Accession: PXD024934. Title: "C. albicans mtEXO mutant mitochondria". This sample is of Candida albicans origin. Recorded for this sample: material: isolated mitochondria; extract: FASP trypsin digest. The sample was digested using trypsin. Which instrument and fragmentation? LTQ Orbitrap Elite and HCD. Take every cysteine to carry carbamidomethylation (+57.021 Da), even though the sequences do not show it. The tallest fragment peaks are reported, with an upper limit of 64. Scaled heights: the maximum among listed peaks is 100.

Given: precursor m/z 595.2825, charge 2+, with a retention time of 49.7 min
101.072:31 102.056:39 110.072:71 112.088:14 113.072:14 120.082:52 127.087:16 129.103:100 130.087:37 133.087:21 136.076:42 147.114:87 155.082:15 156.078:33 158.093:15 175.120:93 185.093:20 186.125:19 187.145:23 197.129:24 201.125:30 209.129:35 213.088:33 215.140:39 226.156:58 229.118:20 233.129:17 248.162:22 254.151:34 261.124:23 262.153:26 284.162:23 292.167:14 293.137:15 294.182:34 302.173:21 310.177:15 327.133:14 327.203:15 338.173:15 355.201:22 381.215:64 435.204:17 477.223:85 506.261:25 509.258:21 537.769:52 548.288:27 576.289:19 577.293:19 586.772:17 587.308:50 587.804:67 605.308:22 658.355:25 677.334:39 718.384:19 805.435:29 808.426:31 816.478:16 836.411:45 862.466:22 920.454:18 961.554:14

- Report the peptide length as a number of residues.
  10 residues in total.

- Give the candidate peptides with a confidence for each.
  DGPDKEIMER - very high, 99%

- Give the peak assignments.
  y1 175.12 | y3 435.20 | y4 548.29 | y5 677.33 | y6 805.44 | y7 920.45 | y8 2+ 509.26 | y9 2+ 537.77 | y1-NH3 158.09 | prec-NH3 2+ 586.77 | Imm-E 102.06 | Imm-R-NH3 112.09

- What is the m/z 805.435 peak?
  m/z 805.435 is labelled y6, which refers to the last 6 residues (KEIMER), charge 1+.

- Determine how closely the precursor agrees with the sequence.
  Calculated m/z: 595.2795; error: +5.0 ppm.

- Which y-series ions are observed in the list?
  y1, y3, y4, y5, y6, y7, y8 and y9.